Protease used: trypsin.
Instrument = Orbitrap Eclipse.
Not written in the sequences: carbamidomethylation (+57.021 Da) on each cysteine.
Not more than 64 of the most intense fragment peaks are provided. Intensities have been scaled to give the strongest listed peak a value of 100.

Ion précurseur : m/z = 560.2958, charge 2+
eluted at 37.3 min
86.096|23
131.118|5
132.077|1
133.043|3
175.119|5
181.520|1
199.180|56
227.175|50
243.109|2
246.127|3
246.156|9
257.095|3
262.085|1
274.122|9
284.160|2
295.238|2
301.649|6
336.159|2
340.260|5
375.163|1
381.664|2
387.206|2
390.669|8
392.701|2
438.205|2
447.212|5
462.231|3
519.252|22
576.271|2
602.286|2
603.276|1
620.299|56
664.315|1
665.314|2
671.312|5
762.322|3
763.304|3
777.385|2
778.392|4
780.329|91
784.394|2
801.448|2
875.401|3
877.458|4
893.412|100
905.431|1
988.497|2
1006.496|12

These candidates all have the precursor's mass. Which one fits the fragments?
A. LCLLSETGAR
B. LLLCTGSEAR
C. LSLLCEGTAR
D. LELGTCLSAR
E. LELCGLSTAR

Which one? B, LLLCTGSEAR. Series b and y, matched ions: 6 for A, 12 for B, 3 for C, 4 for D and 4 for E.

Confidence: confident
Fragment matches:
- Imm-L/I, 86.096
- Imm-C(cam), 133.043
- y1, 175.119
- a2, 199.180
- b2, 227.175
- LC-CO internal, 246.127
- y2, 246.156
- CT internal, 262.085
- LC internal, 274.122
- y6-H2O²⁺, 301.649
- b3, 340.260
- y7-H2O²⁺, 381.664
- LLC internal, 387.206
- y7²⁺, 390.669
- y8-H2O²⁺, 438.205
- y8²⁺, 447.212
- y4, 462.231
- y5, 519.252
- y6-H2O, 602.286
- y6-NH3, 603.276
- y6, 620.299
- y7-H2O, 762.322
- y7-NH3, 763.304
- y7, 780.329
- y8-H2O, 875.401
- y8, 893.412
- y9-H2O, 988.497
- y9, 1006.496